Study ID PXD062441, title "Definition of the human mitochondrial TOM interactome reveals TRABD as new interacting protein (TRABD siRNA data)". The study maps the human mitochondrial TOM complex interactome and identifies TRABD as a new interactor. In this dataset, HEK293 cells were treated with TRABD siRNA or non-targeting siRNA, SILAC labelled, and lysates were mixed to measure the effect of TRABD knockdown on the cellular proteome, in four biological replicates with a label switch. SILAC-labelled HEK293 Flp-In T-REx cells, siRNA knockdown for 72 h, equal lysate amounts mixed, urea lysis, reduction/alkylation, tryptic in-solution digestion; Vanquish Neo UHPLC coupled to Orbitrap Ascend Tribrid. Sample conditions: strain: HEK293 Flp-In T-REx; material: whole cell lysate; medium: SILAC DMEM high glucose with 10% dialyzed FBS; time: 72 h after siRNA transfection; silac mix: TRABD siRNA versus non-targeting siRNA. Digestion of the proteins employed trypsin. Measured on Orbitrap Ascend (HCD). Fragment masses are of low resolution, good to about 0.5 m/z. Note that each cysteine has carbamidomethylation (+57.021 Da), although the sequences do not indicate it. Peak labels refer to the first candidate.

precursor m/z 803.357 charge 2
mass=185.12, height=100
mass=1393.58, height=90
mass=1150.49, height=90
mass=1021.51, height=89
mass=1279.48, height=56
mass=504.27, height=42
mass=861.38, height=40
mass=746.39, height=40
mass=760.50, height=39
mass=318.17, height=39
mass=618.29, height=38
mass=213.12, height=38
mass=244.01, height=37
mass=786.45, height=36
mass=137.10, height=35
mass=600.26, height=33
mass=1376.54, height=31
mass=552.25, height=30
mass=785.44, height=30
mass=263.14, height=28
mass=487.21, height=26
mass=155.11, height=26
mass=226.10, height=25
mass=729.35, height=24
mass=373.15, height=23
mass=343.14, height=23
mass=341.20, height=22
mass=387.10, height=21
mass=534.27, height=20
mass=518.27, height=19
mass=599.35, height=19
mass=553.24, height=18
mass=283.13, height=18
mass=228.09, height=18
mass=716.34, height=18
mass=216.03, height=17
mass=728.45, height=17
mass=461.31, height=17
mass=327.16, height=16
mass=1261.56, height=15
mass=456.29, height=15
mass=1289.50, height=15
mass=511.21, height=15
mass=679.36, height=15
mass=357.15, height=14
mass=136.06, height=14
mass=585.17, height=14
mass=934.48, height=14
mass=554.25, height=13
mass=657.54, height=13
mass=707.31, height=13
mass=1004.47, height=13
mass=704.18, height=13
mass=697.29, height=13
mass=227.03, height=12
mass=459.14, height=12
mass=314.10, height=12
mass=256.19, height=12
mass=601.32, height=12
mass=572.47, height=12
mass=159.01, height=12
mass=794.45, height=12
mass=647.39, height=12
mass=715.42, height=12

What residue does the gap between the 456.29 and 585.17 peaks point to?
Difference 128.88, in line with glutamate (E) (residue mass 129.04).

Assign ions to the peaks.
y(1) +K(+8.01) 155.11
y(2) +Y 318.17
y(3) +W 504.27
y(4) +N 618.29
y(5) +Q 746.39
y(6) +D 861.38
y(7) +C 1021.51
y(7)^2+ 511.21
y(8) +E 1150.49
y(9) +E 1279.48
y(10) +N 1393.58
y(10)^2+ 697.29
b(2) +VL 213.12
b(3) +N 327.16
b(4) +E 456.29
b(5) +E 585.17
y(1)-H2O 137.10
y(3)-NH3 487.21
y(4)-H2O 600.26
y(5)-NH3 729.35
y(10)-NH3 1376.54
a(2) 185.12
precursor-H2O^2+ 794.45
immonium Y 136.06
immonium W 159.01
y(4)-H2O iso1 601.32

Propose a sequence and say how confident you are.
- VLNEECDQNWYK(+8.01), probability 0.99

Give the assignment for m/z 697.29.
The ion observed at m/z 697.29 is y(10)^2+. It represents the last 10 residues (NEECDQNWYK), charge 2+.

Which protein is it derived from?
Growth factor receptor-bound protein 2 (GRB2, P62993), residues 27 to 38.